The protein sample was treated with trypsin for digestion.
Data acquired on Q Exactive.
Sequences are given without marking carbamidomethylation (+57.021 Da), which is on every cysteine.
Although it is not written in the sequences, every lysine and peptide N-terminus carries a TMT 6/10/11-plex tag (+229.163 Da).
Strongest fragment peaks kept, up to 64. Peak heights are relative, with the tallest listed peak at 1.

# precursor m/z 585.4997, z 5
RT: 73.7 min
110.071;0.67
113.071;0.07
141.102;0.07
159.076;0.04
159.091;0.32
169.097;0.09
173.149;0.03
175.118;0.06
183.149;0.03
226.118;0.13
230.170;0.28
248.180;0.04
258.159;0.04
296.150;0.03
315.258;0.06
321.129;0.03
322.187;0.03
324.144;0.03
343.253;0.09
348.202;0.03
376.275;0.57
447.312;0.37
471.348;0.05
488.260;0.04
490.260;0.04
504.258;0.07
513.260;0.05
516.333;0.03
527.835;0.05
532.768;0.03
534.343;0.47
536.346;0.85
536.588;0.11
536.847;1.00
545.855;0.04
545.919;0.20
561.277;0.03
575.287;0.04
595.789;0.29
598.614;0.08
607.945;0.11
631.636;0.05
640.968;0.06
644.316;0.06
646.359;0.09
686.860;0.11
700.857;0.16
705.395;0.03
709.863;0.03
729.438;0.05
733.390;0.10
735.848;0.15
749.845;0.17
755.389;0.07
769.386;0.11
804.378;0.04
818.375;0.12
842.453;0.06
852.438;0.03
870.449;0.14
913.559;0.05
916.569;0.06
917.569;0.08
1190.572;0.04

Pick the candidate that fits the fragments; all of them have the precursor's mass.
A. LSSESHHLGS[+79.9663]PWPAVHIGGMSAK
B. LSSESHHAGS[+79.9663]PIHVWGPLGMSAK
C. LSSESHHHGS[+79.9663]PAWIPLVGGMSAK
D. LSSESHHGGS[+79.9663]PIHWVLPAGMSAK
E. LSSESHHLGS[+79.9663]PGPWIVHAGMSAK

(D)

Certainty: high, 99%
Assignments:
y1: 376.275
y2: 447.312
y3: 534.343
b1: 343.253
b4: 646.359
b5: 733.390
b6: 870.449
b7²⁺: 504.258
b8²⁺: 532.768
b9²⁺: 561.277
b12²⁺: 749.845
b13²⁺: 818.375
b13³⁺: 545.919
b14³⁺: 607.945
b15³⁺: 640.968
y3-H2O: 516.333
b6-H2O: 852.438
b10-H3PO4: 1190.572
b10-H3PO4²⁺: 595.789
b11-H3PO4²⁺: 644.316
b12-H3PO4²⁺: 700.857
b13-H3PO4²⁺: 769.386
a1: 315.258
a5: 705.395
a6: 842.453
int PA-CO: 141.102
int SA: 159.076
int PA: 169.097
int PAG: 226.118
int HW-CO: 296.150
int HW: 324.144
int PIH: 348.202
immonium H: 110.071
immonium W: 159.091
cleaved tag: 230.170